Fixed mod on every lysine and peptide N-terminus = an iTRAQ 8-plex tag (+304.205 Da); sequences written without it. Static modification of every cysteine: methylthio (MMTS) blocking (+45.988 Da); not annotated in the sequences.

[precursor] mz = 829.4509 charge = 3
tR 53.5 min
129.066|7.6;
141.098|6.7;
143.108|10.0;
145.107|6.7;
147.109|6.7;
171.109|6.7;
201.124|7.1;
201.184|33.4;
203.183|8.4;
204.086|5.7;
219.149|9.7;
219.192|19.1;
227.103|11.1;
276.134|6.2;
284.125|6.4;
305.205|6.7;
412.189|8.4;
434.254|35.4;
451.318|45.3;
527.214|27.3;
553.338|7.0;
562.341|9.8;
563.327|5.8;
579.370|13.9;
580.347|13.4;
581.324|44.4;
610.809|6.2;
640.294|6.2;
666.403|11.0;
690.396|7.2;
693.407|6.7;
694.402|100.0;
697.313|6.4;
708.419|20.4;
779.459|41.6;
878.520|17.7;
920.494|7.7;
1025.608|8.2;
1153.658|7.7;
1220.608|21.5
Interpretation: EFLPEGQDIGAFVAEQK
P(correct): 0.99
Formula: C99[13C]14H176N26[15N]2O34
Theoretical neutral mass: 2485.3314 Da
Error: -0.2 ppm
Explained intensity: 68%
Observed mass: 2485.331 Da
Stretches of unproven order: P4-E5, G6-D8, G10-A11
Ions assigned:
  694.402 b3
  451.318 y1
  581.324 b2
  779.459 y4
  434.254 b1
  1220.608 b8
  708.419 y3
  878.520 y5
  579.370 y2
  227.103 int. PE
  666.403 a3
  562.341 y2-NH3
  1025.608 y6
  920.494 b5
  1153.658 y8
  129.066 int. GA
  690.396 y3-H2O
  553.338 a2
  284.125 int. PEG
  640.294 int. PEGQDI
  276.134 int. GAF

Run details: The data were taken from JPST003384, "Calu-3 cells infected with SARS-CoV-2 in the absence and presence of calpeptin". The specimen is from Homo sapiens. Sample details: strain: Calu-3; material: cells. The peptides result from digestion with trypsin. The instrument was TripleTOF 5600.